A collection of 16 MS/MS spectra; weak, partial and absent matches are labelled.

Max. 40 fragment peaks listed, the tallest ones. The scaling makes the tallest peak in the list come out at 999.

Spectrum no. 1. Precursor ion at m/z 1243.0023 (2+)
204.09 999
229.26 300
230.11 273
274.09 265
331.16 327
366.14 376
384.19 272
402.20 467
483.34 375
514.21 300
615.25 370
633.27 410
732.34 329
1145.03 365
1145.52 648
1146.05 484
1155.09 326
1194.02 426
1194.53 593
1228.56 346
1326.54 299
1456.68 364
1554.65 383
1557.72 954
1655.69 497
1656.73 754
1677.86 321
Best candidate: TSAAAC(cam)AVTDLS(ph)DDS(ph)DFDEK(+4)AK(+4)
Reliability: probable
Also possible: TSAAAC(cam)AVT(ph)DLSDDS(ph)DFDEK(+4)AK(+4) (outside chance)
Positional isomers that this scan does not fully resolve.
Modified residues: carbamidomethylation on C6, phosphorylation on S12, phosphorylation on S15, a SILAC label on K20 and a SILAC label on K22
Elemental formula: C94H143[2H]8N25O47P2S
Monoisotopic mass: 2483.9892 Da
Explained intensity: 37%
Source protein: Something about silencing protein 10 (UTP3, Q9NQZ2)
Precursor neutral mass: 2483.990 Da
Peaks accounted for, assuming the first: {"230.11": "int SAA", "331.16": "b4", "384.19": "b5-H2O", "402.20": "b5", "483.34": "y4", "615.25": "b7-H2O", "633.27": "b7", "732.34": "b8", "1194.02": "precursor-H3PO4^2+", "1326.54": "y11-H3PO4", "1554.65": "y13-H3PO4", "1655.69": "y14-H3PO4"}

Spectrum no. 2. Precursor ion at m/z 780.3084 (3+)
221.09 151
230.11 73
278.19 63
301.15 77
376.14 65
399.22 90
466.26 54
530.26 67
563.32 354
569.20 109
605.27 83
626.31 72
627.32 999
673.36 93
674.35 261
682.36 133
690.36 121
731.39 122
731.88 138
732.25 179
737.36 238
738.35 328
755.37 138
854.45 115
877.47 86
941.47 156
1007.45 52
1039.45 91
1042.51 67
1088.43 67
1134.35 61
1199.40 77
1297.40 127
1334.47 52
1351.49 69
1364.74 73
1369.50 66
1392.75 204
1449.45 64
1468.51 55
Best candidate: YGGDSDHPS(ph)DGETSVQPMM(ox)TK(+4)
Reliability: probable
Also possible: YGGDS(ph)DHPSDGETSVQPMM(ox)TK(+4) (outside chance)
Positional isomers that this scan does not fully resolve.
Modified residues: phosphorylation on S9, oxidation on M19 and a SILAC label on K21
Elemental formula: C91H136[2H]4N25O41PS2
Monoisotopic mass: 2337.9069 Da
Explained intensity: 61%
Source protein: Microprocessor complex subunit DGCR8 (DGCR8, Q8WYQ5)
Precursor neutral mass: 2337.903 Da
Peaks accounted for, assuming the first: {"221.09": "b2", "376.14": "int PMM(ox)", "399.22": "y3", "466.26": "y4-CH4SO", "530.26": "y4", "563.32": "y5-CH4SO", "627.32": "y5", "732.25": "b7", "737.36": "y6-H2O", "738.35": "y6-NH3", "755.37": "y6", "854.45": "y7", "877.47": "y8-CH4SO", "941.47": "y8", "1039.45": "y20-H3PO4^2+", "1042.51": "y9", "1088.43": "y20^2+", "1297.40": "b12"}

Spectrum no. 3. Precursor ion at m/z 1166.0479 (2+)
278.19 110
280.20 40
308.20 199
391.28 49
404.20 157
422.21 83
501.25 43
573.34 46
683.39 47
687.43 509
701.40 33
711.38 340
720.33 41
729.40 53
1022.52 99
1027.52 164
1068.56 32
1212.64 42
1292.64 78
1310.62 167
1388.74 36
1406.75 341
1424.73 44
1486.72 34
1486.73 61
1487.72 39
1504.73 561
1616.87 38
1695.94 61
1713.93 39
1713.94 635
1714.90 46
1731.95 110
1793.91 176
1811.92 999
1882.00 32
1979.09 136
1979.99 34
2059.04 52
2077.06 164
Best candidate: SS(ph)PPAPPLPPGSGSPGT(ph)PQALPR(+6)
Reliability: uncertain
Also possible: S(ph)SPPAPPLPPGSGSPGT(ph)PQALPR(+6) (uncertain)
Positional isomers that this scan does not fully resolve.
Source protein: SH3 domain-binding protein 1 (SH3BP1, Q9Y3L3)
Precursor neutral mass: 2330.081 Da
Peaks accounted for, assuming the first: {"278.19": "y2", "308.20": "int PPL", "391.28": "y3", "422.21": "b5-H3PO4", "573.34": "int PPAPPL", "687.43": "y6", "729.40": "b8-H3PO4", "1022.52": "y9", "1212.64": "y13-H3PO4", "1310.62": "y13", "1406.75": "y15-H3PO4", "1486.72": "y15-H2O", "1487.72": "y15-NH3", "1504.73": "y15", "1713.94": "y18-H3PO4", "1793.91": "y18-H2O", "1811.92": "y18", "1979.09": "y21-H3PO4", "2059.04": "y21-H2O", "2077.06": "y21"}

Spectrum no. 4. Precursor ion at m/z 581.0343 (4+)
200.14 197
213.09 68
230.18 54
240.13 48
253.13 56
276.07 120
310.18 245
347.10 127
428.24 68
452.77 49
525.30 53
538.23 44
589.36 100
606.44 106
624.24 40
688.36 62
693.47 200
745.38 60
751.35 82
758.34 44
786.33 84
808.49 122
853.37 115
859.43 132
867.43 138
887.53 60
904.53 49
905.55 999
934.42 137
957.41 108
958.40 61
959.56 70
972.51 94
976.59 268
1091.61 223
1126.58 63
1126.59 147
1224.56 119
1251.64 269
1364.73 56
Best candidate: K(+4)PES(ph)PYGNLC(cam)DAPDSPR(+6)PVK(+4)
Reliability: secure
Modified residues: a SILAC label on K1, phosphorylation on S4, carbamidomethylation on C10, a heavy SILAC label on R17 and a SILAC label on K20
Elemental formula: C90[13C]6H144[2H]8N27O35PS
Monoisotopic mass: 2320.1106 Da
Explained intensity: 67%
Source protein: A-kinase anchor protein 11 (AKAP11, Q9UKA4)
Precursor neutral mass: 2320.108 Da
Peaks accounted for: {"213.09": "int PD", "230.18": "b2", "276.07": "int C(cam)D", "347.10": "int C(cam)DA", "428.24": "b4-H3PO4", "525.30": "b5-H3PO4", "606.44": "y5", "688.36": "b6-H3PO4", "693.47": "y6", "745.38": "b7-H3PO4", "758.34": "a6", "786.33": "b6", "808.49": "y7", "859.43": "b8-H3PO4", "887.53": "y8-H2O", "905.55": "y8", "957.41": "b8", "959.56": "y9-NH3", "972.51": "b9-H3PO4", "976.59": "y9", "1091.61": "y10", "1251.64": "y11", "1364.73": "y12"}

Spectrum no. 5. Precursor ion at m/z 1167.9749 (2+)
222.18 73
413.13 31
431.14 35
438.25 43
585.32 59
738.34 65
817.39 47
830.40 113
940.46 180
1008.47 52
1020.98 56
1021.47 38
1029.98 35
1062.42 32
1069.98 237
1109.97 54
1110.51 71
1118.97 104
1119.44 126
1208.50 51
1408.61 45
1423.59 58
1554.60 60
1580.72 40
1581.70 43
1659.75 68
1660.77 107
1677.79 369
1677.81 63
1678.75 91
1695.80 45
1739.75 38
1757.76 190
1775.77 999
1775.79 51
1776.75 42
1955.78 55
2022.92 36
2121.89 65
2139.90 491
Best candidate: EDGEEPPGTSQTS(ph)PEEFTDAK(+4)
Reliability: favoured
Also possible: EDGEEPPGTSQT(ph)SPEEFTDAK(+4) (outside chance)
Positional isomers that this scan does not fully resolve.
Source protein: U3 small nucleolar RNA-associated protein 25 homolog (UTP25, Q68CQ4)
Precursor neutral mass: 2333.935 Da
Peaks accounted for, assuming the first: {"222.18": "y2", "413.13": "b4-H2O", "431.14": "b4", "438.25": "y4", "585.32": "y5", "940.46": "y8", "1208.50": "y10", "1423.59": "y12", "1677.79": "y16-H3PO4", "1757.76": "y16-H2O", "1775.77": "y16"}

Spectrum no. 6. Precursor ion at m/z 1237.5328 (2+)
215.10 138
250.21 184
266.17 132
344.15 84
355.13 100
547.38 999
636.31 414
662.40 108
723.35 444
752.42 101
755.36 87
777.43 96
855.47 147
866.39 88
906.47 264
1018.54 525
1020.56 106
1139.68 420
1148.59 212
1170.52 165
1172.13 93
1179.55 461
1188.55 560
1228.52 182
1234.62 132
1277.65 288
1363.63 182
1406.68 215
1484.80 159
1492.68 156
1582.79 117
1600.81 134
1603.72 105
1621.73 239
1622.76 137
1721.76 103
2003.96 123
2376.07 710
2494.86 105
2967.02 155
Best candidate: EENLS(ph)TVEEETDYK(+4)SPSADDK(+4)
Reliability: probable
Also possible: EENLST(ph)VEEETDYK(+4)SPSADDK(+4) (outside chance)
Positional isomers that this scan does not fully resolve.
Modified residues: phosphorylation on S5, a SILAC label on K14 and a SILAC label on K21
Elemental formula: C98H145[2H]8N24O48P
Monoisotopic mass: 2473.0509 Da
Explained intensity: 38%
Source protein: Isoform 3 of E3 SUMO-protein ligase ZNF451 (ZNF451, Q9Y4E5-4)
Precursor neutral mass: 2473.051 Da
Peaks accounted for, assuming the first: {"266.17": "y2", "355.13": "b3-H2O", "636.31": "y6", "723.35": "y7", "755.36": "b7-H3PO4", "855.47": "y8", "1018.54": "y9", "1188.55": "precursor-H3PO4^2+", "1228.52": "precursor-H2O^2+", "1234.62": "y11", "1363.63": "y12", "1492.68": "y13", "1603.72": "y14-H2O", "1621.73": "y14", "2003.96": "y18-H3PO4"}

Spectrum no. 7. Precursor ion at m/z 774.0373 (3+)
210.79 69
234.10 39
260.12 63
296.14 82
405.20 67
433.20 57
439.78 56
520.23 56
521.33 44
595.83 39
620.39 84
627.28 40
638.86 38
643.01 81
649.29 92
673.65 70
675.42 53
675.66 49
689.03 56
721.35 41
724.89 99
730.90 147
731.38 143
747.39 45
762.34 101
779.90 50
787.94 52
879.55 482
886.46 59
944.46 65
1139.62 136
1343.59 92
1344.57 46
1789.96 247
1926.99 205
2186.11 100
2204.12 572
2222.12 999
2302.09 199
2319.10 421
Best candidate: GTHHSQNPSPGSSS(ph)PR(+6)PSVVGR(+6)
Reliability: favoured
Precursor neutral mass: 2319.090 Da
Peaks accounted for: {"296.14": "b3", "433.20": "b4", "520.23": "b5", "620.39": "y6", "638.86": "y13-H3PO4^2+", "675.66": "y19^3+", "721.35": "y20^3+", "730.90": "y15-H3PO4^2+", "731.38": "y14^2+", "762.34": "b7", "779.90": "y15^2+", "787.94": "y16-H3PO4^2+", "879.55": "y8", "944.46": "y18^2+", "1343.59": "b14-H3PO4", "1789.96": "y18-H3PO4", "1926.99": "y19-H3PO4"}

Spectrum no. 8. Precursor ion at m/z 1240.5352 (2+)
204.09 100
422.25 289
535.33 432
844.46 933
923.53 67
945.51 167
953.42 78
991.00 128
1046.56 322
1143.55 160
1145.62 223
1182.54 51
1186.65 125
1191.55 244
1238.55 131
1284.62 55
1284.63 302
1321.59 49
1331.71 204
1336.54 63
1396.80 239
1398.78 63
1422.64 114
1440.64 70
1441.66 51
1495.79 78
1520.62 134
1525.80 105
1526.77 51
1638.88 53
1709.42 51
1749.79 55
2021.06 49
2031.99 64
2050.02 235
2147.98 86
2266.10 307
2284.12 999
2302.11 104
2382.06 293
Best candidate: S(ph)FSTGS(ph)DLGHWVTTPPDIPGSR(+6)
Reliability: uncertain
Also possible: SFS(ph)TGS(ph)DLGHWVTTPPDIPGSR(+6) (outside chance); S(ph)FST(ph)GSDLGHWVTTPPDIPGSR(+6) (outside chance); SFS(ph)T(ph)GSDLGHWVTTPPDIPGSR(+6) (outside chance)
Positional isomers that this scan does not fully resolve.
Source protein: Mitochondrial outer membrane protein SLC25A46 (SLC25A46, Q96AG3)
Precursor neutral mass: 2479.056 Da
Peaks accounted for, assuming the first: {"422.25": "y4", "535.33": "y5", "844.46": "y8", "945.51": "y9", "991.00": "y19-H3PO4^2+", "1046.56": "y10", "1145.62": "y11", "1191.55": "precursor-H3PO4^2+", "1331.71": "y12", "1336.54": "b12-H3PO4", "1525.80": "y14", "1638.88": "y15", "2147.98": "y20-H2O"}

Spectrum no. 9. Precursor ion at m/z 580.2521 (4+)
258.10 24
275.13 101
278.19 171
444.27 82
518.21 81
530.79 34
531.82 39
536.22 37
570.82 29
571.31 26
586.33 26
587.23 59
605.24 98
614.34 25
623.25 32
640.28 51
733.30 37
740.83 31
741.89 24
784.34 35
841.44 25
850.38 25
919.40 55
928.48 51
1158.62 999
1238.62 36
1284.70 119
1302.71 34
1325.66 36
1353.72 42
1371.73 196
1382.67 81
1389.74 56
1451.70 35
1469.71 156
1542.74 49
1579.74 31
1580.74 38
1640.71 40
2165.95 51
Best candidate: HHSSSSQSGSSIQR(+6)HS(ph)PS(ph)PR(+6)
Reliability: uncertain
Also possible: HHSSSSQSGSS(ph)IQR(+6)HSPS(ph)PR(+6) (outside chance); HHSSSSQSGS(ph)SIQR(+6)HSPS(ph)PR(+6) (outside chance)
Positional isomers that this scan does not fully resolve.
Source protein: Zinc finger CCCH domain-containing protein 13 (ZC3H13, Q5T200)
Precursor neutral mass: 2316.979 Da
Peaks accounted for, assuming the first: {"275.13": "b2", "278.19": "y2", "444.27": "y4-H3PO4", "518.21": "b5-H2O", "536.22": "b5", "605.24": "b6-H2O", "623.25": "b6", "733.30": "b7-H2O", "740.83": "y12^2+", "784.34": "y13^2+", "1238.62": "y10-H3PO4", "1325.66": "y11-H3PO4", "1382.67": "y12-H3PO4", "1469.71": "y13-H3PO4"}

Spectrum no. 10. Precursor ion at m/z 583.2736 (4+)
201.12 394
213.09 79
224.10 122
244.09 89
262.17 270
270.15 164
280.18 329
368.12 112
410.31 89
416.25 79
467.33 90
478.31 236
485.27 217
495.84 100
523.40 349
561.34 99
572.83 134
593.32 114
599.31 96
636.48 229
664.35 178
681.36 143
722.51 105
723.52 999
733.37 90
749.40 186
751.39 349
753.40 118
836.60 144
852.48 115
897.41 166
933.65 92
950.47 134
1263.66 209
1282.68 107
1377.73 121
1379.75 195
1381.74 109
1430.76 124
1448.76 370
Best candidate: ETADS(ph)HENNM(ox)DGPISLIR(+6)PK(+4)
Reliability: uncertain
Also possible: ET(ph)ADSHENNM(ox)DGPISLIR(+6)PK(+4) (outside chance)
Positional isomers that this scan does not fully resolve.
Source protein: Zinc finger protein Helios (IKZF2, Q9UKS7)
Precursor neutral mass: 2329.065 Da
Peaks accounted for, assuming the first: {"213.09": "b2-H2O", "410.31": "y3", "467.33": "y8^2+", "495.84": "y9^2+", "523.40": "y4", "636.48": "y5", "723.52": "y6", "836.60": "y7", "933.65": "y8"}

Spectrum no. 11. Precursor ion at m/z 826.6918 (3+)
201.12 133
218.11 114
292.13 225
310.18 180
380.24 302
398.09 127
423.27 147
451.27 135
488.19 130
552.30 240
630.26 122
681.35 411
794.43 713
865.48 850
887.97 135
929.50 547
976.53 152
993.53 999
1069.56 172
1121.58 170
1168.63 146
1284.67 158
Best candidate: SES(ph)PDHM(ox)VSQYQQALEEIER(+6)
Reliability: uncertain
Also possible: S(ph)ESPDHM(ox)VSQYQQALEEIER(+6) (outside chance); SESPDHM(ox)VS(ph)QYQQALEEIER(+6) (outside chance)
Positional isomers that this scan does not fully resolve.
Source protein: MORC family CW-type zinc finger protein 3 (MORC3, Q14149)
Precursor neutral mass: 2477.054 Da
Peaks accounted for, assuming the first: {"292.13": "int QY", "310.18": "y2", "423.27": "y3", "552.30": "y4", "630.26": "b11-H3PO4^2+", "681.35": "y5", "794.43": "y6", "865.48": "y7", "993.53": "y8", "1121.58": "y9", "1284.67": "y10"}

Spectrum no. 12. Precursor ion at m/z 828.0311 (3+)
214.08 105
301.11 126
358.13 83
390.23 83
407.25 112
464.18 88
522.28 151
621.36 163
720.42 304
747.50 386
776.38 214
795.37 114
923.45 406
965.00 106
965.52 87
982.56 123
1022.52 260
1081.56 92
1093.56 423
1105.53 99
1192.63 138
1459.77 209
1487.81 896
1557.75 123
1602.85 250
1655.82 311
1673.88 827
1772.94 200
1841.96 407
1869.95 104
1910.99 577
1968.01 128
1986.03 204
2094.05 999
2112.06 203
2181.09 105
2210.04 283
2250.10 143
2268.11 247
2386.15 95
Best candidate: SSGS(ph)GS(ph)SVADER(+6)VDYVVVDQQK(+4)
Reliability: uncertain
Also possible: SSGS(ph)GSS(ph)VADER(+6)VDYVVVDQQK(+4) (outside chance); S(ph)SGSGS(ph)SVADER(+6)VDYVVVDQQK(+4) (outside chance); SS(ph)GSGS(ph)SVADER(+6)VDYVVVDQQK(+4) (outside chance)
Positional isomers that this scan does not fully resolve.
Source protein: GRB2-associated-binding protein 1 (GAB1, Q13480)
Precursor neutral mass: 2481.071 Da
Peaks accounted for, assuming the first: {"214.08": "b3-H2O", "301.11": "b4-H3PO4", "358.13": "b5-H3PO4", "390.23": "y3-NH3", "407.25": "y3", "522.28": "y4", "621.36": "y5", "720.42": "y6", "795.37": "precursor-H3PO4^3+", "965.00": "y17-H3PO4^2+", "965.52": "y8-NH3", "982.56": "y8", "1105.53": "y20-H3PO4^2+", "1487.81": "y12", "1602.85": "y13", "1673.88": "y14", "1772.94": "y15", "1841.96": "y16-H2O", "1986.03": "y18-H3PO4", "2210.04": "y20-H3PO4"}

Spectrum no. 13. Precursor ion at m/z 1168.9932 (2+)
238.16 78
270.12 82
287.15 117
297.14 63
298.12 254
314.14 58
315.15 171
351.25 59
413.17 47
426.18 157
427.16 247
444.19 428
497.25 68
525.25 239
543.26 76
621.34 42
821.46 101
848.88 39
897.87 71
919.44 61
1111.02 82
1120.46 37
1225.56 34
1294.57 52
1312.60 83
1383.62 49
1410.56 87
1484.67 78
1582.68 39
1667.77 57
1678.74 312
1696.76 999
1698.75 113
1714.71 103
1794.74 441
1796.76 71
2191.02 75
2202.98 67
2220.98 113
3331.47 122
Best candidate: QWEVPDTASEC(cam)DSLNSS(ph)IGR(+6)
Reliability: uncertain
Also possible: QWEVPDTASEC(cam)DSLNS(ph)SIGR(+6) (uncertain)
Positional isomers that this scan does not fully resolve.
Source protein: Stromal interaction molecule 2 (STIM2, Q9P246)
Precursor neutral mass: 2335.972 Da
Peaks accounted for, assuming the first: {"238.16": "y2", "287.15": "a2", "297.14": "b2-H2O", "298.12": "b2-NH3", "314.14": "int PDT", "315.15": "b2", "351.25": "y3", "426.18": "b3-H2O", "427.16": "b3-NH3", "444.19": "b3", "525.25": "b4-H2O", "543.26": "b4", "621.34": "y6-H3PO4", "821.46": "y8-H3PO4", "848.88": "y16-H3PO4^2+", "897.87": "y16^2+", "919.44": "y8", "1225.56": "y11-H3PO4", "1312.60": "y12-H3PO4", "1383.62": "y13-H3PO4", "1410.56": "y12", "1484.67": "y14-H3PO4", "1696.76": "y16-H3PO4", "1714.71": "b15-H2O", "1794.74": "y16"}

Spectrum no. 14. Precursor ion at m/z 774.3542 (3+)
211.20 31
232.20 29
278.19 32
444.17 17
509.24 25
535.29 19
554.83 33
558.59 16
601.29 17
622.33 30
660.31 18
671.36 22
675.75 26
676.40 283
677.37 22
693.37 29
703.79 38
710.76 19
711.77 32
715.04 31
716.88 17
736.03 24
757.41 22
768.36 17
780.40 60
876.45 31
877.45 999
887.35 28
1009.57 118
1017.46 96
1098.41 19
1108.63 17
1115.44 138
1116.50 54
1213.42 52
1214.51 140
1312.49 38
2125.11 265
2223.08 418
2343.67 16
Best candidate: S(ph)R(+6)SGSS(ph)QELDVK(+4)PSASPQER(+6)
Reliability: outside chance
Also possible: S(ph)R(+6)SGS(ph)SQELDVK(+4)PSASPQER(+6) (outside chance); S(ph)R(+6)S(ph)GSSQELDVK(+4)PSASPQER(+6) (outside chance); SR(+6)S(ph)GSS(ph)QELDVK(+4)PSASPQER(+6) (outside chance)
Positional isomers that this scan does not fully resolve.
Precursor neutral mass: 2320.041 Da
Peaks accounted for, assuming the first: {"232.20": "int VK(+4)", "444.17": "b8-H3PO4^2+", "535.29": "y4", "554.83": "y10^2+", "622.33": "y5", "693.37": "y6", "768.36": "precursor-H2O^3+", "780.40": "y7", "877.45": "y8", "887.35": "b8-H3PO4", "1009.57": "y9", "1098.41": "b9", "1108.63": "y10", "1115.44": "b10-H3PO4", "1213.42": "b10", "1214.51": "b11-H3PO4", "1312.49": "b11"}

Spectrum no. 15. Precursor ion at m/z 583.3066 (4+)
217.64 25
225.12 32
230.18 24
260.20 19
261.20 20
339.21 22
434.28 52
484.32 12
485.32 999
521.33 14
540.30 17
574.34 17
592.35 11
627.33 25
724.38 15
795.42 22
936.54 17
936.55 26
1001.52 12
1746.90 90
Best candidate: FAAHISPAQGS(ph)PK(+4)PPPAASPGVR(+6)
Reliability: favoured
Also possible: FAAHISPAQGSPK(+4)PPPAAS(ph)PGVR(+6) (outside chance)
Positional isomers that this scan does not fully resolve.
Source protein: Transcription factor EB (TFEB, P19484)
Precursor neutral mass: 2329.197 Da
Peaks accounted for, assuming the first: {"217.64": "y4^2+", "434.28": "y4", "540.30": "b5", "574.34": "y6-H2O", "592.35": "y6", "627.33": "b6", "724.38": "b7", "795.42": "b8", "936.54": "y10-H2O"}

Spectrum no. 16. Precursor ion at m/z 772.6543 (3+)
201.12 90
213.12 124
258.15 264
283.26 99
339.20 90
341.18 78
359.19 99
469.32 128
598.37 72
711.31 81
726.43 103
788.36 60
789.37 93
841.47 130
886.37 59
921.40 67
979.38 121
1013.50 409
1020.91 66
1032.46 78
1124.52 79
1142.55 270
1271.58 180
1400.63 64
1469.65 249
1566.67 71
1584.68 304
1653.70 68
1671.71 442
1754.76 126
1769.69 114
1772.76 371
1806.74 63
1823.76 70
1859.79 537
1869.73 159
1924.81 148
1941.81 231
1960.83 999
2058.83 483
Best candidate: TGVTSTSDS(ph)EEEGDDQEGEK(+4)K(+4)
Reliability: uncertain
Also possible: TGVTSTS(ph)DSEEEGDDQEGEK(+4)K(+4) (outside chance); TGVTST(ph)SDSEEEGDDQEGEK(+4)K(+4) (outside chance)
Positional isomers that this scan does not fully resolve.
Source protein: PC4 and SFRS1-interacting protein (PSIP1, O75475)
Precursor neutral mass: 2314.941 Da
Peaks accounted for, assuming the first: {"201.12": "int VT", "258.15": "b3", "283.26": "y2", "341.18": "b4-H2O", "359.19": "b4", "469.32": "y4", "598.37": "y5", "726.43": "y6", "979.38": "y17^2+", "1013.50": "y9", "1020.91": "y18-H2O^2+", "1124.52": "y10-H2O", "1142.55": "y10", "1271.58": "y11", "1400.63": "y12", "1469.65": "y13-H3PO4", "1584.68": "y14-H3PO4", "1671.71": "y15-H3PO4", "1769.69": "y15", "1772.76": "y16-H3PO4", "1859.79": "y17-H3PO4", "1960.83": "y18-H3PO4", "2058.83": "y18"}

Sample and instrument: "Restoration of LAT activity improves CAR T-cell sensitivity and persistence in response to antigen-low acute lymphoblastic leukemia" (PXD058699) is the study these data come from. Source species: Homo sapiens. The proteins underwent trypsin digestion. The instrument in this experiment was Q Exactive HF-X. Note that fragments of known charge are reported as if singly charged.